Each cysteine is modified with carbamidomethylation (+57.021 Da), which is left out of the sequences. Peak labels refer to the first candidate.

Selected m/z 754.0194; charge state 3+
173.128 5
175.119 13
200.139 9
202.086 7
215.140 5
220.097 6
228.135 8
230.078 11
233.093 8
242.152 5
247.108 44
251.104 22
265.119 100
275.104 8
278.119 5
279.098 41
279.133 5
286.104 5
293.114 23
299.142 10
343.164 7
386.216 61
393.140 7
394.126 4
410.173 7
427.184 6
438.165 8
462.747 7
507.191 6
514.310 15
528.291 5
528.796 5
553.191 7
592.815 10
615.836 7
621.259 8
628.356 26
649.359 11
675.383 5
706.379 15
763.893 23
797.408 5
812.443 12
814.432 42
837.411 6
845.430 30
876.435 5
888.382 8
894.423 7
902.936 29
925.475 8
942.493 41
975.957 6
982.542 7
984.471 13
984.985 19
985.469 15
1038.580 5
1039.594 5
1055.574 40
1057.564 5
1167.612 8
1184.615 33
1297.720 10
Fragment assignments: 265.119 a2+ | 386.216 y3+ | 814.432 y6+ | 279.098 internal-YD | 942.493 y7+ | 1055.574 y8+ | 1184.615 y9+ | 845.430 y13++ | 902.936 y14++ | 628.356 y5+ | 763.893 y12++ | 293.114 b2+ | 251.104 internal-YD-CO | 514.310 y4+ | 706.379 y11++ | 984.471 y15++ | 175.119 y1+ | 649.359 y10++ | 230.078 internal-DN | 592.815 y9++ | 1297.720 y10+ | 200.139 internal-NL-CO | 275.104 b2-H2O+ | 438.165 b3-H2O+ | 228.135 internal-NL | 925.475 y7-NH3+ | 343.164 internal-DNL | 393.140 internal-YDN | 553.191 b4-H2O+ | 894.423 y14-NH3++ | 975.957 y15-NH3++ | 528.796 y8++ M+1 | 242.152 internal-LQ | 528.291 y8++ | 797.408 y6-NH3+ | 394.126 internal-DYD
Likeliest peptide: EYYDYDNLELQWNKPNR
Posterior probability: 99%
PTMs: none | Theoretical neutral mass: 2259.0233 Da | Share of listed intensity explained: 75% | Cleavages seen: 14 of 16 | Precursor neutral mass: 2259.036 Da

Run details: Recorded for this sample: organism: Plasmodium falciparum; strain: NF54; extract: streptavidin pull-down of biotinylated proteins; method: nanoLC-MS/MS Orbitrap Exploris 480 DDA positive mode. The protease here was trypsin. The fragments were produced by HCD.